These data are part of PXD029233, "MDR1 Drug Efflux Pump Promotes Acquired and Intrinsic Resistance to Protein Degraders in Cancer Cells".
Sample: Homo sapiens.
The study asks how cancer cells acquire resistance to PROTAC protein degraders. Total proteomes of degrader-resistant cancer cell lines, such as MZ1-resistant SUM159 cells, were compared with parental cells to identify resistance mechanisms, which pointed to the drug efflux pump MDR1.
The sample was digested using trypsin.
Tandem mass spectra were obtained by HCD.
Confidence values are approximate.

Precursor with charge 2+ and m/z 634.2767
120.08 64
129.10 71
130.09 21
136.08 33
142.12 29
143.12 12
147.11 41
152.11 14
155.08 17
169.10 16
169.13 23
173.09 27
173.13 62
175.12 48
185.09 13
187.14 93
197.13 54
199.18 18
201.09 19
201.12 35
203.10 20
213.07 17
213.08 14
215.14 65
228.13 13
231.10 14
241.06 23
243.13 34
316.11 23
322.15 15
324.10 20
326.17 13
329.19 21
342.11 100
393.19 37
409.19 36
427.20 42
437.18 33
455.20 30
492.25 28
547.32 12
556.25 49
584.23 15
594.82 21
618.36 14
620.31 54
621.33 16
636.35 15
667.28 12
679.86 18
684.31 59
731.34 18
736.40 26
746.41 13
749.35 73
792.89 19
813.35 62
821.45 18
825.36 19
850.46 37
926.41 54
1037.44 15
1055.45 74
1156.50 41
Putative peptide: C(+39.99)PTLEQYAM(+15.99)R - 75%
Precursor neutral mass: 1266.539 Da
Fragment assignments: 175.12: y1, 322.15: y2, 393.19: y3, 556.25: y4, 684.31: y5, 813.35: y6, 241.06: b2, 342.11: b3, 455.20: b4, 584.23: b5, 329.19: y3-CH4SO, 492.25: y4-CH4SO, 620.31: y5-CH4SO, 667.28: y5-NH3, 749.35: y6-CH4SO, 324.10: b3-H2O, 437.18: b4-H2O, 213.07: a2, 427.20: a4, 136.08: Y immonium